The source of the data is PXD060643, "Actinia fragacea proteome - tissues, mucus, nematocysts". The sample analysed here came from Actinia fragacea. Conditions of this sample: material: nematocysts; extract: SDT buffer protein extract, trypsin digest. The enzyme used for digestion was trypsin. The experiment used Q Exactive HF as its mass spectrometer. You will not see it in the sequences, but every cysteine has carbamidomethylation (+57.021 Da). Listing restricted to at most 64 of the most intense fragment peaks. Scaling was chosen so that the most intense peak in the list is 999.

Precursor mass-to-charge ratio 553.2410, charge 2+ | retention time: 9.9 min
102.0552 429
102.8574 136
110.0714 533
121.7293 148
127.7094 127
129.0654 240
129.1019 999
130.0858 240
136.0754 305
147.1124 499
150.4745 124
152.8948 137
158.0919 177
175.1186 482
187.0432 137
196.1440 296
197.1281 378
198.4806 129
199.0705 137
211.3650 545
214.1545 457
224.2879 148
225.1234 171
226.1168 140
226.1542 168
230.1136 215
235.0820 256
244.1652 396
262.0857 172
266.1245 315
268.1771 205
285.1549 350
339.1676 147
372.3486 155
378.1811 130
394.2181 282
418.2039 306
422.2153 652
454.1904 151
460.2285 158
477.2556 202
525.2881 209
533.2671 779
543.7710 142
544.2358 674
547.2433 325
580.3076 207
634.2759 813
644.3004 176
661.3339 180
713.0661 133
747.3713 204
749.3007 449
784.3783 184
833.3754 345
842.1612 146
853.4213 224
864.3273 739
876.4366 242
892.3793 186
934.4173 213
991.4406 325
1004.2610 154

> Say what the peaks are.
175.1186 = y1 | 418.2039 = y3 | 547.2433 = y4 | 634.2759 = y5 | 749.3007 = y6 | 864.3273 = y7 | 158.0919 = y1-NH3 | 225.1234 = b2-NH3 | 339.1676 = b3-H2O | 454.1904 = b4-H2O | 214.1545 = a2 | 544.2358 = prec-H2O++ | 102.0552 = imm(E)

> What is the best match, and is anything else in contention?
QLDDSENER
Posterior probability: 0.99
Other candidates: nothing close

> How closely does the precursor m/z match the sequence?
Error -0.8 ppm vs. calculated m/z 553.2414.

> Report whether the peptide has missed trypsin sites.
No.

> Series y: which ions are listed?
y1, y3, y4, y5, y6 and y7.

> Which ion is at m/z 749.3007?
m/z 749.3007 = y6; the last 6 residues (DSENER), charge 1+.